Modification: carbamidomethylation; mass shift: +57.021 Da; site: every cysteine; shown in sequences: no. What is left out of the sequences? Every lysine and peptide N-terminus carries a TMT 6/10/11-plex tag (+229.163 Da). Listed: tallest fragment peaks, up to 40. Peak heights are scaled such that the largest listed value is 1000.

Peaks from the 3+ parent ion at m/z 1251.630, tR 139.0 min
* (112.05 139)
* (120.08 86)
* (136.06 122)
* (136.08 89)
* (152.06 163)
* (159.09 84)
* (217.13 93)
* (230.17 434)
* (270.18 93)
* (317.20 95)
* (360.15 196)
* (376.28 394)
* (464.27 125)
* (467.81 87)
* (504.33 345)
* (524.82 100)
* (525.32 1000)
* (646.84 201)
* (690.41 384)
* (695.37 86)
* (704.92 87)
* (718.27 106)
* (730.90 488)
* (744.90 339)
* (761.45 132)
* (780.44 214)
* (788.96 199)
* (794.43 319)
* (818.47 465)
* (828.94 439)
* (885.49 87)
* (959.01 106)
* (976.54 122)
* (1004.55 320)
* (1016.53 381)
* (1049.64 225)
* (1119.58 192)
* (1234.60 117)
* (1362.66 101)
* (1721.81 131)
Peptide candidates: {"SFIKDY[Phospho]PVVSIEDPFDQDDWGAWQK": "firm"}
Matched intensity: 80%
Bond coverage: 19 of 24
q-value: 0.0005
From protein: Alpha-enolase (ENO1, P06733)
Species: Homo sapiens
Neutral mass: 3751.868 Da
Residues whose order the peaks leave open: I3-K4, S10-E12, P14-D16
Annotated peaks: 376.28 = y1+, 504.33 = y2+, 690.41 = y3+, 761.45 = y4+, 818.47 = y5+, 1004.55 = y6+, 1119.58 = y7+, 1234.60 = y8+, 1362.66 = y9+, 1721.81 = y12+, 317.20 = b1+, 464.27 = b2+, 467.81 = b4++, 1049.64 = b5+, 525.32 = b5++, 646.84 = b6++, 695.37 = b7++, 744.90 = b8++, 794.43 = b9++, 959.01 = b12++, 1016.53 = b13++, 828.94 = b10-H2O++, 885.49 = b11-H2O++, 360.15 = internal-DPF, 718.27 = internal-PFDQDD, 120.08 = imm. F, 136.08 = imm. Y, 159.09 = imm. W, 230.17 = intact tag

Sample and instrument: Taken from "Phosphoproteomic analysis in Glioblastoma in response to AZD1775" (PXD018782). Source organism: Homo sapiens. Sample conditions: strain: patient-derived xenograft line GBM22; material: glioblastoma xenograft tumour tissue; health: glioblastoma; method: TMT6plex labelling. Proteolytic enzyme: trypsin. Frag. method: HCD.